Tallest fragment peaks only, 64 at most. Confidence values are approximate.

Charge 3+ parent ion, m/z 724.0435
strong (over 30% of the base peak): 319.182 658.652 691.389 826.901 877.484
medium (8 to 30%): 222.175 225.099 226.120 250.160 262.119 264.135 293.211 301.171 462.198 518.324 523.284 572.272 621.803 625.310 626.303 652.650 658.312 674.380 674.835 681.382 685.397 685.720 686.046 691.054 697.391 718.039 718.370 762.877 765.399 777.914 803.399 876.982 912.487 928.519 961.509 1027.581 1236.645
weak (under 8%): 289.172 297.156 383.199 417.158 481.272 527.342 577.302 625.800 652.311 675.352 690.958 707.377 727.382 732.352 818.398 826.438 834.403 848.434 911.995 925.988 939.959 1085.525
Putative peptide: R(+6.02)SS(+79.97)PSAR(+6.02)PPDVPGQQPQAAK(+4.03)
Estimated confidence: confident
Alternative assignments: none in contention
Chemical formula: C75[13C]12H141[2H]4N30O32P | Monoisotopic mass: 2169.1032 Da | Mass error: +2.5 ppm | Explained intensity: 54% | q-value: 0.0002 | Protein match: E3 ubiquitin-protein ligase ZFP91 (ZFP91, Q96JP5) | Residues: 81-100 | Protein's organism: Homo sapiens
Marked peaks:
m/z 222.175: y2
m/z 293.211: y3
m/z 518.324: y5
m/z 928.519: y9
m/z 1027.581: y10
m/z 877.484: y17^2+
m/z 250.160: b2
m/z 417.158: b3
m/z 834.403: b7
m/z 572.272: b10^2+
m/z 621.803: b11^2+
m/z 762.877: b14^2+
m/z 826.901: b15^2+
m/z 911.995: y18-98^2+
m/z 319.182: b3-98
m/z 523.284: b10-98^2+
m/z 777.914: b15-98^2+
m/z 826.438: b16-98^2+
m/z 925.988: b18-98^2+
m/z 961.509: b19-98^2+
m/z 691.389: prec-98^3+
m/z 718.039: prec-18^3+
m/z 718.370: prec-17^3+
m/z 226.120: internal QP
m/z 297.156: internal PQA

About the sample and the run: The biological source of the sample is Homo sapiens. Conditions of this sample: strain: Jurkat (CD22BBz CAR clone) co-incubated with NALM6; material: cells; time: 15 min co-incubation; extract: phosphopeptides (TiO2 and Fe-NTA enrichment); fraction: high pH fraction 6. The peptides come from proteins digested with trypsin. Data were collected with HCD fragmentation on Q Exactive HF-X.